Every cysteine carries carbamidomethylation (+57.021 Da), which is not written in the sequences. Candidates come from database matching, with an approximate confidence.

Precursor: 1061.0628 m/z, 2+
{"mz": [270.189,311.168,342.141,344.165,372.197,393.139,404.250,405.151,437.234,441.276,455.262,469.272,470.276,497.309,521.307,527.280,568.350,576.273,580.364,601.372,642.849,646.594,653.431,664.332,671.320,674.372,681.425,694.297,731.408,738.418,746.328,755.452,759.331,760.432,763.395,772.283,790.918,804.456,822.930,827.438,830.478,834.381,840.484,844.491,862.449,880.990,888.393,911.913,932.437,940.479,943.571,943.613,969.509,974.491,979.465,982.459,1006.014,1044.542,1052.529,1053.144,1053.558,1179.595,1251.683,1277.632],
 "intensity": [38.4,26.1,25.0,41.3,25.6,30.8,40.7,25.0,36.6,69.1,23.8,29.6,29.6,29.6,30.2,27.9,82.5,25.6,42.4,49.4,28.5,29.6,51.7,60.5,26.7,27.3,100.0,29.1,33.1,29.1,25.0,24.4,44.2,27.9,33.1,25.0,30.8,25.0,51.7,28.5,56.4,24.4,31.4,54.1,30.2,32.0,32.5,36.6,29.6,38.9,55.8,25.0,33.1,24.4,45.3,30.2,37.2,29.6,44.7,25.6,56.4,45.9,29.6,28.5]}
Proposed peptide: LAGGVAVLYVGAASEVEMKEK, very strong, 99%
Modifications: none
Explained intensity: 28%
Backbone bonds with an ion: 11 of 20
Precursor neutral mass: 2120.111 Da
Residues the ladder does not order: L1-G3, G4-V5, G11-A13, S14-E15, E17-M18, K19-K21
Ion assignments: y3 404.250, b6 469.272, b7 568.350, a8 653.431, y5 664.332, b8 681.425, y6 763.395, b9 844.491, y16 2+ 862.449, y18 2+ 940.479, b10 943.571, y8 979.465, y12 1277.632

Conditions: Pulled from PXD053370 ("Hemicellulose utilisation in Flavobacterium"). Source organism: Flavobacterium sp. F52. Sample conditions: material: whole cells; medium: minimal A medium with glucose. Protease for the digest: trypsin. The measurements were made on Orbitrap Fusion.